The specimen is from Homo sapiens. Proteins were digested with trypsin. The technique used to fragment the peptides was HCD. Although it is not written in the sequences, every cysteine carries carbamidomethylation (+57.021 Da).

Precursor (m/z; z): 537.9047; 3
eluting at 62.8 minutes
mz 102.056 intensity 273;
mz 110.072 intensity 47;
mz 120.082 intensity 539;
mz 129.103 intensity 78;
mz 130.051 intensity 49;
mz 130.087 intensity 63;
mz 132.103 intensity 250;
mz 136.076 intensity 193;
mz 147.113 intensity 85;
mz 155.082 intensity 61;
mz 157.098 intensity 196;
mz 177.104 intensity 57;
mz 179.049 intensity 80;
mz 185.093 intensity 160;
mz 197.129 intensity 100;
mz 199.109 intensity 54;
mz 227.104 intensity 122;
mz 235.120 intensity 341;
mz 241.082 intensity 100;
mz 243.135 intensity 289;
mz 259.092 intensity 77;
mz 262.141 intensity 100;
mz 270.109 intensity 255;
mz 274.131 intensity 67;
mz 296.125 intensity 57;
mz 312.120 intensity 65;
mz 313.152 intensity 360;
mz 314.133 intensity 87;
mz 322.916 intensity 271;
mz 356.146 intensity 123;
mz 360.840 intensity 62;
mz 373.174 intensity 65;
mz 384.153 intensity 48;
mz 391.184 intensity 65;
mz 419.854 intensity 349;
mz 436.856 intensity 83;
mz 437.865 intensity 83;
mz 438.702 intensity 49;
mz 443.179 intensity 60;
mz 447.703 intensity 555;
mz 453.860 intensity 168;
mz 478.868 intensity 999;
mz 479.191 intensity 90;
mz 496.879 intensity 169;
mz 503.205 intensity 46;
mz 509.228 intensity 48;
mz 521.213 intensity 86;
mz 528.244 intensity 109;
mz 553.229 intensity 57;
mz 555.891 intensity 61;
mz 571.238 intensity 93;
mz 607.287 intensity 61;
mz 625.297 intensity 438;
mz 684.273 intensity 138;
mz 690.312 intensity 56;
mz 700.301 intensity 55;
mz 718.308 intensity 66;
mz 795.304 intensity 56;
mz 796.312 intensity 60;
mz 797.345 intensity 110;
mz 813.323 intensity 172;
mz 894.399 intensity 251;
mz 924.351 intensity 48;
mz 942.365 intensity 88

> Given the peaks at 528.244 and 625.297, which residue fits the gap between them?
Observed difference: 97.053. Matching residue: proline (P). Residue mass: 97.053.

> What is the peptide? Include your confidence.
SPEEAGFPGDPHEDK, probability 0.99

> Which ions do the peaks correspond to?
y8++ (447.703), imm F (120.082), y5+ (625.297), y5++ (313.152), imm E (102.056), int. PGD (270.109), y8+ (894.399), a2+ (157.098), b2+ (185.093), int. PEE (356.146), y7+ (797.345), y4+ (528.244), y2+ (262.141), b6+ (571.238), int. DPHE (479.191), b3+ (314.133), y1+ (147.113), y1-H2O+ (129.103), b7+ (718.308), y3-H2O+ (373.174), y3+ (391.184), y1-NH3+ (130.087), y5-H2O+ (607.287), b4+ (443.179), b3-H2O+ (296.125), b6-H2O+ (553.229), a7+ (690.312), b7-H2O+ (700.301), y8-H2O++ (438.702), imm H (110.072)

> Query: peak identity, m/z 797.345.
Peak m/z 797.345 -> y7+: the last 7 residues (GDPHEDK), charge 1+.